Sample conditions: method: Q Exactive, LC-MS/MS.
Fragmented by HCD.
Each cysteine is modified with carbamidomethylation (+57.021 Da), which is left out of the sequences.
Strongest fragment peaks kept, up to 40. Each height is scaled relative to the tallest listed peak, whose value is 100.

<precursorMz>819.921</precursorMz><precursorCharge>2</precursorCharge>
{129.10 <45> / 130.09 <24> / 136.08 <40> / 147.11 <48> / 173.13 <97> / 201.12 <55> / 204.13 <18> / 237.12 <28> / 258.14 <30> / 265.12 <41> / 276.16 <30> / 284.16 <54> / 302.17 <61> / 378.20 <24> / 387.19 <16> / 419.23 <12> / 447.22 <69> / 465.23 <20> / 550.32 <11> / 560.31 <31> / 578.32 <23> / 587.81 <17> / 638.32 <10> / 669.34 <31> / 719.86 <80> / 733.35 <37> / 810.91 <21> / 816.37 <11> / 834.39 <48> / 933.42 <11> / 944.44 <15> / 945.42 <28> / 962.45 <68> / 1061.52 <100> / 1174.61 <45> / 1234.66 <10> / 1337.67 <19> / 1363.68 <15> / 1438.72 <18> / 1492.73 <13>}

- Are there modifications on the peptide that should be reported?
  No, none to report.

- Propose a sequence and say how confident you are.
    SITYLVQTGRDEEK [near certain, 99%]

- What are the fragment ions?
  147.11: y1
276.16: y2
733.35: y6
834.39: y7
962.45: y8
1061.52: y9
1174.61: y10
587.81: y10++
1337.67: y11
669.34: y11++
1438.72: y12
719.86: y12++
201.12: b2
302.17: b3
465.23: b4
578.32: b5
560.31: b10++
1363.68: b12
1492.73: b13
129.10: y1-H2O
130.09: y1-NH3
258.14: y2-H2O
387.19: y3-H2O
944.44: y8-H2O
945.42: y8-NH3
284.16: b3-H2O
447.22: b4-H2O
173.13: a2
550.32: a5
810.91: p-H2O++
237.12: int TY-CO
265.12: int TY
378.20: int ITY
136.08: immonium Y

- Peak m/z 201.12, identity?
  Ion: b2. m/z: 201.12. Corresponds to the first 2 residues (SI), charge 1+.